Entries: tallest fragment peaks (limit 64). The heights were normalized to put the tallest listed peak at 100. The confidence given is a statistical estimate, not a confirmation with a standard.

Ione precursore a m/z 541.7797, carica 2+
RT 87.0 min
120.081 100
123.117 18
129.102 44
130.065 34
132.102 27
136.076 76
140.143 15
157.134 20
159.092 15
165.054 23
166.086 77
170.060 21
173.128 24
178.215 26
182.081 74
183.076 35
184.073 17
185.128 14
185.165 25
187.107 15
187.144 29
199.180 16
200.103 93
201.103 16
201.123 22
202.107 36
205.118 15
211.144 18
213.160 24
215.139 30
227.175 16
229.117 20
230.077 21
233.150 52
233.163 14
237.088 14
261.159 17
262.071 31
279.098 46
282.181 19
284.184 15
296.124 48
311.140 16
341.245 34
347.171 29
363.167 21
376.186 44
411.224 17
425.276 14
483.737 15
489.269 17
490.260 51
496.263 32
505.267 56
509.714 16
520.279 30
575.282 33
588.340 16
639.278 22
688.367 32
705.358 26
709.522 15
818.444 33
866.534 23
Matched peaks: y1 182.081, y2 296.124, b2 200.103, b3 347.171, b5 575.282, b6 688.367, y2-NH3 279.098, b2-NH3 183.076, int. FLD 376.186, int. FLDL 489.269, imm F 120.081, imm Y 136.076
Ranked matches: {"AQFLDLVNY": "very high"}
Chemical formula: C51H75N11O15; Monoisotopic mass: 1081.5444 Da; Precursor mass error: +0.4 ppm; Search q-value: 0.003; Protein match: Transformation/transcription domain-associated protein (TRRAP, Q9Y4A5); Residues: 2415-2423; Species: Homo sapiens; Neutral mass: 1081.545 Da; Residues the ladder does not order: A1-Q2, L4-D5

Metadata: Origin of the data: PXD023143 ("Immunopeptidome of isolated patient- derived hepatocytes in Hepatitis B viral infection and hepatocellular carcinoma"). Organism(s): Homo sapiens. Recorded for this sample: extract: HLA-I bound peptides (immunoprecipitation). There was no protease digestion in this experiment. Acquisition: HCD on Orbitrap Fusion Lumos.